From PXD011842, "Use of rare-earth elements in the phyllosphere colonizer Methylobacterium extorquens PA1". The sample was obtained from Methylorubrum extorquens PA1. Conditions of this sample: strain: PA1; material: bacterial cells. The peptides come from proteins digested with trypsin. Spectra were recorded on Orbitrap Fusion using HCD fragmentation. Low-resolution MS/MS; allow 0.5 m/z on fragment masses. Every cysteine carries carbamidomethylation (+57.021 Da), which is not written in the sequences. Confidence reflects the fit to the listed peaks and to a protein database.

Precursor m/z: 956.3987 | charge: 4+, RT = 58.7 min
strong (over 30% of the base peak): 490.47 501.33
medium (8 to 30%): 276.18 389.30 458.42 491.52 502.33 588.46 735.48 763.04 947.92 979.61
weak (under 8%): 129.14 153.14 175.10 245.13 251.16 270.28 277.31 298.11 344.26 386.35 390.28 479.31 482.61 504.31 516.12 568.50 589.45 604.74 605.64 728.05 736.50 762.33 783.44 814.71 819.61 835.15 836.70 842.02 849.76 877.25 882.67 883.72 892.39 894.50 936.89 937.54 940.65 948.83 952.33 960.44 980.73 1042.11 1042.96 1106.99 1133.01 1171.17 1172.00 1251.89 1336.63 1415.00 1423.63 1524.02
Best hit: WKVGDEVIVHCNQDDGDDEECNGGDPM(ox)FSPTQR
Confidence: probable, 90%
Elemental formula: C156H232N46O61S3
Calculated mass: 3821.5628 Da
Mass error: +0.8 ppm
Cleavages seen: 10 of 32
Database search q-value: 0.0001
Source protein: Alcohol dehydrogenase (adhA, Q49134)
Residues: 120-152
Species: Methylorubrum extorquens
Residues whose order the peaks leave open: W1-Q13, D14-D18, C21-G23, G24-D25, P30-Q32
Fragment matches: 175.10 y1; 490.47 y8++; 501.33 y4; 502.33 y4 isotope; 588.46 y5; 589.45 y5 isotope; 735.48 y6; 736.50 y6 isotope; 783.44 b13++; 882.67 y7; 979.61 y8; 980.73 y8 isotope; 1042.11 b18++; 1171.17 b20++; 1336.63 b23++